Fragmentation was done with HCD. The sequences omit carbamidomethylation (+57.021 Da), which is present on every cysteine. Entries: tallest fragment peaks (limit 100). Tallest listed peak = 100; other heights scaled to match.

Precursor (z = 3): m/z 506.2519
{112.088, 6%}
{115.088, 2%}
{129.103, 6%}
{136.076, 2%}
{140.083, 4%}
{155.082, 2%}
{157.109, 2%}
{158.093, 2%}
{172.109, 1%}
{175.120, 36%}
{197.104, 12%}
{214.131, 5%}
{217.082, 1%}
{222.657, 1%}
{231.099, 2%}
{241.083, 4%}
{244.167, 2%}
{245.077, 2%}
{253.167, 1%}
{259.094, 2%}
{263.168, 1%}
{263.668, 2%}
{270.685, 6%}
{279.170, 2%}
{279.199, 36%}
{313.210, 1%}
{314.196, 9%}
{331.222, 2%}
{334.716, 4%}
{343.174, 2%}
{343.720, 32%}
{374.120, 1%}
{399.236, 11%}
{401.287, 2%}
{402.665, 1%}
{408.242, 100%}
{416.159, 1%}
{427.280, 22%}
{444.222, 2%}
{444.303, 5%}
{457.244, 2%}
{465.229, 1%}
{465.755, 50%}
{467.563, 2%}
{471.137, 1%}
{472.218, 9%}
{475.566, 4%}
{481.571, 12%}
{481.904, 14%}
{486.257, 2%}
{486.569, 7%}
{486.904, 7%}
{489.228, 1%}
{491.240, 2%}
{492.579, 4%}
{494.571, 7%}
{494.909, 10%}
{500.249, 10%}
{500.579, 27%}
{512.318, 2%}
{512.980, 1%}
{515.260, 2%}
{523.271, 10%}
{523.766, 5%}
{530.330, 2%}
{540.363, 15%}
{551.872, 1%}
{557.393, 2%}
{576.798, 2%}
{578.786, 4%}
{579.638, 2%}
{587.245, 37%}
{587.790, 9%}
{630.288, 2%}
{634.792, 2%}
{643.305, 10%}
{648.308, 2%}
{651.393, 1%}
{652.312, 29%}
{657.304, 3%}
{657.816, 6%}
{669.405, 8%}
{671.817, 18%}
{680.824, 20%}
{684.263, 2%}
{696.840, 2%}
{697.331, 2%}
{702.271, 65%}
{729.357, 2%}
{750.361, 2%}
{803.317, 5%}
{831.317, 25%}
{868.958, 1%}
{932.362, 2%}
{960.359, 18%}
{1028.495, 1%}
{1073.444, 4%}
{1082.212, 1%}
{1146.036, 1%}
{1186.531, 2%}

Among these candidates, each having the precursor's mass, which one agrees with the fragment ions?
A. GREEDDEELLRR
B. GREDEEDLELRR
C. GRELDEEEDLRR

A, which is GREEDDEELLRR. Matched b and y ions stand at 23 for A, 16 for B and 11 for C.

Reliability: confident, 99%
Annotated peaks:
112.088  imm(R-NH3)
157.109  y1-H2O
158.093  y1-NH3
175.120  y1
197.104  b2-NH3
214.131  b2
217.082  int ED-CO
222.657  y3²⁺
231.099  int EE-CO
241.083  int EE-H2O
245.077  int ED
259.094  int EE
270.685  y4-NH3²⁺
279.199  y4²⁺
313.210  y2-H2O
314.196  y2-NH3
331.222  y2
334.716  y5-H2O²⁺
343.174  b3
343.720  y5²⁺
374.120  int EED
399.236  y6-H2O²⁺
408.242  y6²⁺
416.159  b7²⁺
427.280  y3-NH3
444.222  a4
444.303  y3
457.244  y7-NH3²⁺
465.755  y7²⁺
472.218  b4
500.249  precursor-H2O³⁺
500.579  precursor-NH3³⁺
512.318  int ELLR
523.271  y8²⁺
540.363  y4-NH3
557.393  y4
578.786  y9-H2O²⁺
587.245  b5
587.790  y9²⁺
643.305  y10-H2O²⁺
652.312  y10²⁺
669.405  y5-NH3
671.817  b11²⁺
684.263  b6-H2O
702.271  b6
803.317  a7
831.317  b7
932.362  a8
960.359  b8
1073.444  b9
1186.531  b10